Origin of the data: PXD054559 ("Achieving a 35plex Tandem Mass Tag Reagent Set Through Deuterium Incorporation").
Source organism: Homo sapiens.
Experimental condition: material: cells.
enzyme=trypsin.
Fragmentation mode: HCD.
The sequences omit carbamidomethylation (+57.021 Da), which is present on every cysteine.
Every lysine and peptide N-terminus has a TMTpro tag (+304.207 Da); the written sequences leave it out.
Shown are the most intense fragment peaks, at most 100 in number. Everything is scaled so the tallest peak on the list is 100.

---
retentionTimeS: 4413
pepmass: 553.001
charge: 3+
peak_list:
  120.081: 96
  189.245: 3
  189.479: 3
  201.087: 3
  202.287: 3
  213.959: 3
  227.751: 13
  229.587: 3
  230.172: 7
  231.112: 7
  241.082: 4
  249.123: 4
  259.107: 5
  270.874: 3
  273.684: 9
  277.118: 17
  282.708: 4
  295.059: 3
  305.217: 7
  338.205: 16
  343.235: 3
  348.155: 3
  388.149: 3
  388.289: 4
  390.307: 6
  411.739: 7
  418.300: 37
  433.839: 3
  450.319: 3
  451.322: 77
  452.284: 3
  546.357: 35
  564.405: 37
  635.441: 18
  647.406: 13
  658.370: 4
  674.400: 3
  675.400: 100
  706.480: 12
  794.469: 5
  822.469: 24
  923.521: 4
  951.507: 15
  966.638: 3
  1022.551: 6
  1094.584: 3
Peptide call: LQEFEAAIK
Confidence: 0.70
Lower-ranked matches: IQEFEAALK, probability 0.25
Ion assignments, taking the likeliest candidate: 120.08 = imm F, 201.09 = internal EA, 249.12 = internal EF-CO, 259.11 = internal EF-H2O, 277.12 = internal EF, 282.71 = y2 2+, 305.22 = intact tag, 348.16 = internal FEA, 390.31 = a1, 418.30 = b1, 451.32 = y1, 546.36 = b2, 564.41 = y2, 635.44 = y3, 647.41 = a3, 658.37 = b3-NH3, 675.40 = b3, 706.48 = y4, 822.47 = b4, 923.52 = a5, 951.51 = b5, 1022.55 = b6